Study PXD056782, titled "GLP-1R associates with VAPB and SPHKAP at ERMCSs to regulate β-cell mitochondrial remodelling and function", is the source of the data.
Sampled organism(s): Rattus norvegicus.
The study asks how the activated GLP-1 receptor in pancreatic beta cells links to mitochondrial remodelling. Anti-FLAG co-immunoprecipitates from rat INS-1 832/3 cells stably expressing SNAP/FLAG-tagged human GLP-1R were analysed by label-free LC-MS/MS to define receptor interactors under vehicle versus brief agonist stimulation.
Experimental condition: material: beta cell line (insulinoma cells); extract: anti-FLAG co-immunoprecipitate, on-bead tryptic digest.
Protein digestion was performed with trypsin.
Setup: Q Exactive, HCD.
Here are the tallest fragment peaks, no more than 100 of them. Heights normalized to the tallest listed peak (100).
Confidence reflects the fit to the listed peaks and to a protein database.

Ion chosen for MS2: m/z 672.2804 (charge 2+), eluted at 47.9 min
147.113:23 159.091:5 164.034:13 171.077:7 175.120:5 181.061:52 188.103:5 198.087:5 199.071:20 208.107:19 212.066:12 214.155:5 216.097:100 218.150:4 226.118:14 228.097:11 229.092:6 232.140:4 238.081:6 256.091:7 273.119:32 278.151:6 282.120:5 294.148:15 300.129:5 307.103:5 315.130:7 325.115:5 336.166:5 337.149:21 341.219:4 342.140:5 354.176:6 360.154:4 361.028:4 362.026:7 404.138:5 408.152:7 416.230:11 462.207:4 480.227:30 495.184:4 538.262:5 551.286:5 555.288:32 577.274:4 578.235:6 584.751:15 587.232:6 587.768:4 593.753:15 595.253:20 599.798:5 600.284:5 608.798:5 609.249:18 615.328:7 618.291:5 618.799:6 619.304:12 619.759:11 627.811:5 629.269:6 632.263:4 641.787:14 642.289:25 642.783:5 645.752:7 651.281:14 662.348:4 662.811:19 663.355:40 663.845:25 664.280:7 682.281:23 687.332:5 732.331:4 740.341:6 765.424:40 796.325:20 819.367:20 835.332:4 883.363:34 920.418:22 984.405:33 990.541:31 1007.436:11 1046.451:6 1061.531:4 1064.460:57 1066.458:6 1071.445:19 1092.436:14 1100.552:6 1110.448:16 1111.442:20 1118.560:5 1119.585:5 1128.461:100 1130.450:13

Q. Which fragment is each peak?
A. 147.113 is y1 +K; 294.148 is y2 +M(ox); 480.227 is y3 +W; 595.253 is y4 +D; 682.281 is y5 +S; 796.325 is y6 +N; 883.363 is y7 +S; 984.405 is y8 +T; 1071.445 is y9 +S; 1128.461 is y10 +G; 216.097 is b2 +SQ; 273.119 is b3 +G; 360.154 is b4 +S; 416.230 is y3-CH4SO; 618.291 is y5-CH4SO; 664.280 is y5-H2O; 732.331 is y6-CH4SO; 819.367 is y7-CH4SO; 1007.436 is y9-CH4SO; 1064.460 is y10-CH4SO; 1110.448 is y10-H2O; 1111.442 is y10-NH3; 619.759 is y11-H2O++; 198.087 is b2-H2O; 199.071 is b2-NH3; 256.091 is b3-NH3; 342.140 is b4-H2O; 188.103 is a2; 404.138 is internal-SNSD; 159.091 is imm. W

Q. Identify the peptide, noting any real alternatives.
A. SQGSTSNSDWM(ox)K, secure

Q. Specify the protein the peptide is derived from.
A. Microtubule-associated protein 1B (Map1b, P15205), residues 336 to 347.

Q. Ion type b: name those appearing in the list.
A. b2, b3 and b4.

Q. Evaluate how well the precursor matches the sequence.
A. Calculated m/z 672.2802 implies an error of +0.2 ppm.

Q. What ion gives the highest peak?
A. m/z 1128.461, ion y10, the last 10 residues (GSTSNSDWMK), charge 1+.